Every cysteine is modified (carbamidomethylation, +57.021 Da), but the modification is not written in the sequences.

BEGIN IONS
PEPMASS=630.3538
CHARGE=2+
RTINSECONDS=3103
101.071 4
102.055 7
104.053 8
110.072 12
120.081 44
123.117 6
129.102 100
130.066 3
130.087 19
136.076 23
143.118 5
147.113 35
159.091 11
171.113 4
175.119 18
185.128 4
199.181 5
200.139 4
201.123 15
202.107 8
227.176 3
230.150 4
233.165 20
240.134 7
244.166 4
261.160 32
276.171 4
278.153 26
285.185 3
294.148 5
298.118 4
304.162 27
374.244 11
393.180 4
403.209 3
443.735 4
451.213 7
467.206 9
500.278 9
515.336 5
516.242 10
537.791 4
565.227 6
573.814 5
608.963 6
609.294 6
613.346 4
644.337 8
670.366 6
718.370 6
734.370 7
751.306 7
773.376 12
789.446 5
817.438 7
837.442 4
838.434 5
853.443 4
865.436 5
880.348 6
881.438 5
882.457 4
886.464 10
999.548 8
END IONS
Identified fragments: 175.119 -> y1 | 304.162 -> y2 | 516.242 -> y4 | 644.337 -> y5 | 773.376 -> y6 | 886.464 -> y7 | 443.735 -> y7 2+ | 999.548 -> y8 | 500.278 -> y8 2+ | 573.814 -> y9 2+ | 261.160 -> b2 | 374.244 -> b3 | 233.165 -> a2 | 102.055 -> imm. E | 120.081 -> imm. F
Match: LFLLEKPDER - confident
PTMs: none; Elemental formula: C58H94N14O17; Theoretical neutral mass: 1258.6921 Da; Precursor mass error: +0.7 ppm; Matched intensity: 33%; Source protein: FACT complex subunit SSRP1 (Esi_0159_0081, D7FLF8); Residues: 246-255; Taxon: Ectocarpus siliculosus; Neutral mass: 1258.693 Da; Residues the ladder does not order: P7-D8

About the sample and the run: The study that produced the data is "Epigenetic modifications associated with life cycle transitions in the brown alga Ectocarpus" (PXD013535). Taxon: Ectocarpus siliculosus. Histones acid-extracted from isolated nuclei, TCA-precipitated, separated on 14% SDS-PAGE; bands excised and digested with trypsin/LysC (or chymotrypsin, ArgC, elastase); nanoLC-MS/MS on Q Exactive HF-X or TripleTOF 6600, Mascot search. Digestion protease: trypsin. These are HCD spectra acquired on Q Exactive HF-X.